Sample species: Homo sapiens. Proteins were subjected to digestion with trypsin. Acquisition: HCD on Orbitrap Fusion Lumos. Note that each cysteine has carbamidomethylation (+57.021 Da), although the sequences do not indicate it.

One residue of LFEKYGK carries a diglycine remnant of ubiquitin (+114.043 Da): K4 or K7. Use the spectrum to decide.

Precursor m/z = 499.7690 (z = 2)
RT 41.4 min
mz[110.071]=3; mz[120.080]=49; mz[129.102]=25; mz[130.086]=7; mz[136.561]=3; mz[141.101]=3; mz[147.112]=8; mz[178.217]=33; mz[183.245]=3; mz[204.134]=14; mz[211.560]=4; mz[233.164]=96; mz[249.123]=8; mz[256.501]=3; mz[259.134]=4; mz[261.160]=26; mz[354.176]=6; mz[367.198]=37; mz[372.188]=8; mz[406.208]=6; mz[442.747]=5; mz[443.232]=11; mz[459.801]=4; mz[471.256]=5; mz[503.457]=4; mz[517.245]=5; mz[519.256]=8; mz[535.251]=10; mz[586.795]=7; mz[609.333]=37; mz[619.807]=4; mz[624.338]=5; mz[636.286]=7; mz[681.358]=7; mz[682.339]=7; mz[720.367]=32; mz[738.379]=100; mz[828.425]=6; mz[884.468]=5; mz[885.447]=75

Modified at K4: LFEK(+114.04)YGK. y1 at 147.112, y2 at 204.134 and y3 at 367.198 can be explained by K4 but not by K7.

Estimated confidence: 0.99
Identified fragments: 738.379 -> y5; 233.164 -> a2; 885.447 -> y6; 120.080 -> immonium F; 609.333 -> y4; 367.198 -> y3; 720.367 -> y5-H2O; 261.160 -> b2; 129.102 -> y1-H2O; 204.134 -> y2; 443.232 -> y6++; 535.251 -> int EK(+114.04)Y; 147.112 -> y1; 519.256 -> int FEK(+114.04); 372.188 -> b3-H2O; 130.086 -> y1-NH3; 406.208 -> int K(+114.04)Y